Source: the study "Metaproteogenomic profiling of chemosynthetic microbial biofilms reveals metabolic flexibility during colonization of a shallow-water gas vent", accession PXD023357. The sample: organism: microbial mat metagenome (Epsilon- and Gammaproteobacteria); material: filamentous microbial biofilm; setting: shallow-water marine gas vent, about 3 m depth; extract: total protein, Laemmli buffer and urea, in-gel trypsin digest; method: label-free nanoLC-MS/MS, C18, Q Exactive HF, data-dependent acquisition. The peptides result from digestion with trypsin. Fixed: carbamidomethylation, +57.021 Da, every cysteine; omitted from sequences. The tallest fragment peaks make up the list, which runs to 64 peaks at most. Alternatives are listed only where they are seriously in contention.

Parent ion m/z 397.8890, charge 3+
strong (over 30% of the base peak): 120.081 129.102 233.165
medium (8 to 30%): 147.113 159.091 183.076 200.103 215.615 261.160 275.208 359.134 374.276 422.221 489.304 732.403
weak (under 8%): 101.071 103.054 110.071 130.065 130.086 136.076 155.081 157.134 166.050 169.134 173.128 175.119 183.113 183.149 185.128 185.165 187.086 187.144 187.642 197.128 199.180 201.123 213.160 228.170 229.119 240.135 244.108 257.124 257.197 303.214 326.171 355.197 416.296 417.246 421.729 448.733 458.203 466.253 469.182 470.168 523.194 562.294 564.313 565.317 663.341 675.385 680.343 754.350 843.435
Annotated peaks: 147.113 y1+ +K; 275.208 y2+ +K; 374.276 y3+ +V; 187.642 y3++; 489.304 y4+ +D; 675.385 y5+ +W; 732.403 y6+ +G; 466.253 y8++ +AQ; 261.160 b2+ +FI; 129.102 y1-H2O+; 130.086 y1-NH3+; 257.197 y2-H2O+; 843.435 y7-NH3+; 421.729 y7-H2O++; 422.221 y7-NH3++; 233.165 a2+; 157.134 int(IA-CO); 185.128 int(IA); 200.103 int(AQ); 228.170 int(VK); 244.108 int(GW); 257.124 int(AQG); 359.134 int(GWD); 458.203 int(GWDV); 101.071 immonium Q; 120.081 immonium F; 159.091 immonium W
Top hit: FIAQGWDVKK (tentative) / FLAQGWDVKK (tentative)
I/L variants: identical fragment masses.
Neutral mass: 1190.645 Da